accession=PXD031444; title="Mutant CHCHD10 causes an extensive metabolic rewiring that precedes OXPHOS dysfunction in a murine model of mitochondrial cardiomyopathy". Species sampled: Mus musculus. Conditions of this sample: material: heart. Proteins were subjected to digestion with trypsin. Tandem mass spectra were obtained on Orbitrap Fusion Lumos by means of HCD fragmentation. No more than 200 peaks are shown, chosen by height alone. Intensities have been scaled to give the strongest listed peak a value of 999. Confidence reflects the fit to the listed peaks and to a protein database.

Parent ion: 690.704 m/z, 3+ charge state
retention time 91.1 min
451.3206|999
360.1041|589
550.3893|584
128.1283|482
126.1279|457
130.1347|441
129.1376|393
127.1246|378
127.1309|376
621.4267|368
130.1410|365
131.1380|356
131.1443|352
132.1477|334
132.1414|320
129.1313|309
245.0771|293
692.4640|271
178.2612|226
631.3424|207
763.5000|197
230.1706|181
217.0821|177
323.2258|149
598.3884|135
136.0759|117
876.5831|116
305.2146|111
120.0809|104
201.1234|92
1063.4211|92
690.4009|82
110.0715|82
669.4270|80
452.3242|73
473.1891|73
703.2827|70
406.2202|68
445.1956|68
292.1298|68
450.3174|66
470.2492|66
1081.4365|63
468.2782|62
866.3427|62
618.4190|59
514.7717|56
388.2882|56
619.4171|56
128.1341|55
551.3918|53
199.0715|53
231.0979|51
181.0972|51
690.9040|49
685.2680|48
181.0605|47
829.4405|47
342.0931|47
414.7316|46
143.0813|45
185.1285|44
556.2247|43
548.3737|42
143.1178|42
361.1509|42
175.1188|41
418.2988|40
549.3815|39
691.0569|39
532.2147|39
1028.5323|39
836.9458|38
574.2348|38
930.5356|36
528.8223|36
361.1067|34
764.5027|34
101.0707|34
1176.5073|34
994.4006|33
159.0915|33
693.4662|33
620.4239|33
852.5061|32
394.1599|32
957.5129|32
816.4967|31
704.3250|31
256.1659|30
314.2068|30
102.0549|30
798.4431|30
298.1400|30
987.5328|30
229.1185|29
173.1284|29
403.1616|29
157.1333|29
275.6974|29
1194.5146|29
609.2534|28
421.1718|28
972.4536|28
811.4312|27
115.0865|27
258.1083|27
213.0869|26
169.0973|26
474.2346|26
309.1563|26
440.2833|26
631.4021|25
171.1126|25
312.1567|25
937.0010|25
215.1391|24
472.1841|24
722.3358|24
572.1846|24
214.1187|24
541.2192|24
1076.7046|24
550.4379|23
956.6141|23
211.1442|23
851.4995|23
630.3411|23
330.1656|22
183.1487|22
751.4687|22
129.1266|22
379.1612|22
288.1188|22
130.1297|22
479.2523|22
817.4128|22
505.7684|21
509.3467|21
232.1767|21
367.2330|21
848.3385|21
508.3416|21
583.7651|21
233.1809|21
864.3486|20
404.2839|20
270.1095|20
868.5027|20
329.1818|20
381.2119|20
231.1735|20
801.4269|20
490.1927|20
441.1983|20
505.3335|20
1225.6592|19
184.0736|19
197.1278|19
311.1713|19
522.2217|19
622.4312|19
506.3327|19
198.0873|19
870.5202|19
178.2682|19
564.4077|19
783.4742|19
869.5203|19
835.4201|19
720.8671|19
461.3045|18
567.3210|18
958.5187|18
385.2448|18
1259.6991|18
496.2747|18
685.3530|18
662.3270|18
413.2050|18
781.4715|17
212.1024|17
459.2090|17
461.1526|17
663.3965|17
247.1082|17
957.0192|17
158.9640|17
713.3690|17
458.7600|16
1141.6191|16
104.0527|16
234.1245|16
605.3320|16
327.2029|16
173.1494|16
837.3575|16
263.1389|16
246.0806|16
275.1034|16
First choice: DEDITEYQSILAAAVK[+304.2071] (high)
Intensity explained: 71%; Backbone bonds with an ion: 14 of 15; Residues the ladder does not order: D1-E2
Peak labels: 101.0707 imm. Q; 102.0549 imm. E; 115.0865 int AA-CO; 126.1279 reporter; 127.1246 reporter; 127.1309 reporter; 128.1283 reporter; 128.1341 reporter; 129.1266 reporter; 129.1313 reporter; 129.1376 reporter; 130.1297 reporter; 130.1347 reporter; 130.1410 reporter; 131.1380 reporter; 131.1443 reporter; 132.1414 reporter; 132.1477 reporter; 136.0759 imm. Y; 143.0813 int AA; 143.1178 int AV-CO; 157.1333 int LA-CO; 171.1126 int AV; 173.1284 int SI-CO; 185.1285 int LA; 197.1278 int IT-H2O; 201.1234 int SI; 213.0869 int TE-H2O; 214.1187 int AAA; 215.1391 int IT; 217.0821 a2; 229.1185 int DI; 231.0979 int TE; 245.0771 b2; 246.0806 b2 13C; 256.1659 int LAA; 275.6974 y2(2+); 292.1298 int YQ; 305.2146 whole tag; 311.1713 int QSI-H2O; 312.1567 int DIT-H2O; 314.2068 int SIL; 327.2029 int LAAA; 329.1818 int QSI; 330.1656 int DIT; 342.0931 b3-H2O; 360.1041 b3; 361.1067 b3 13C; 361.1509 int YQS-H2O; 379.1612 int YQS; 385.2448 int SILA; 394.1599 int TEY; 403.1616 int EYQ-H2O; 421.1718 int EYQ; 445.1956 a4; 451.3206 y1; 452.3242 y1 13C; 459.2090 int EDIT; 473.1891 b4; 522.2217 int TEYQ; 550.3893 y2; 551.3918 y2 13C; 556.2247 b5-H2O; 574.2348 b5; 621.4267 y3; 622.4312 y3 13C; 685.2680 b6-H2O; 692.4640 y4; 693.4662 y4 13C; 703.2827 b6; 763.5000 y5; 764.5027 y5 13C; 848.3385 b7-H2O; 866.3427 b7; 876.5831 y6; 994.4006 b8; 1063.4211 b9-H2O; 1076.7046 y8; 1081.4365 b9; 1176.5073 b10-H2O; 1194.5146 b10